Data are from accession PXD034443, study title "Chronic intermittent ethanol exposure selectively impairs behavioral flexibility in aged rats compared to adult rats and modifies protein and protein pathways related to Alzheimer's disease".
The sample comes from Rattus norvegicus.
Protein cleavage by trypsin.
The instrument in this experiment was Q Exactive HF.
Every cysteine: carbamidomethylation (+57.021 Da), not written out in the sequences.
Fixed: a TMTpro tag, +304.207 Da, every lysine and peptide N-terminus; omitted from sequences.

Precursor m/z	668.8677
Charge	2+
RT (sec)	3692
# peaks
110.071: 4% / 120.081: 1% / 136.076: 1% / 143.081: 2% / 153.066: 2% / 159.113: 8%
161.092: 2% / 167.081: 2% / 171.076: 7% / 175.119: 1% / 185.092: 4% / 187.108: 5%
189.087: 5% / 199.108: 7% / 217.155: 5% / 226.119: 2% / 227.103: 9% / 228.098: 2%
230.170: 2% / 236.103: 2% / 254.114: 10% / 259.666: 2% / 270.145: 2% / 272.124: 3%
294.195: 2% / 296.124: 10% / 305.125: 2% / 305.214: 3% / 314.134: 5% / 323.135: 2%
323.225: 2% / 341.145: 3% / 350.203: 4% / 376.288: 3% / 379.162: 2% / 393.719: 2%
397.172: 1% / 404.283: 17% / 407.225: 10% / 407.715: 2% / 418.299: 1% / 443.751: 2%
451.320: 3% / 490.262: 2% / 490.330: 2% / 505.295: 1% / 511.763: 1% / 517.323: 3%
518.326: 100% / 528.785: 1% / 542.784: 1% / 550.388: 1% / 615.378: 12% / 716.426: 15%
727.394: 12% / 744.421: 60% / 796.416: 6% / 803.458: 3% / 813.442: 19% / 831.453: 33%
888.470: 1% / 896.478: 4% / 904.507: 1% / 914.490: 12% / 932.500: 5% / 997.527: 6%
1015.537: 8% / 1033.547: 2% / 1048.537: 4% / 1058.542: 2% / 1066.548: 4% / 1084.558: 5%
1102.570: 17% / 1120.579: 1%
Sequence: VNPESTTSVV
Match confidence: 99%
Intensity explained: 78%; Protein match: Exocyst complex component 8 (Exoc8, O54924); Location: 707-716; Residues whose order the peaks leave open: none
Ions assigned: int SV-28 at 159.11; int ST-28 at 161.09; int ST-18 at 171.08; int SV at 187.11; int ST at 189.09; int PE-28 at 199.11; y2 at 217.16; int PE at 227.10; int PES-18 at 296.12; intact tag at 305.21; int PES at 314.13; int NPE-18 at 323.14; int NPE at 341.15; a1 at 376.29; b1 at 404.28; a2 at 490.33; b2 at 518.33; b3 at 615.38; a4 at 716.43; b4-17 at 727.39; b4 at 744.42; a5 at 803.46; b5-18 at 813.44; b5 at 831.45; a6 at 904.51; b6-18 at 914.49; b6 at 932.50; b7-18 at 1015.54; b7 at 1033.55; b8-18 at 1102.57; b8 at 1120.58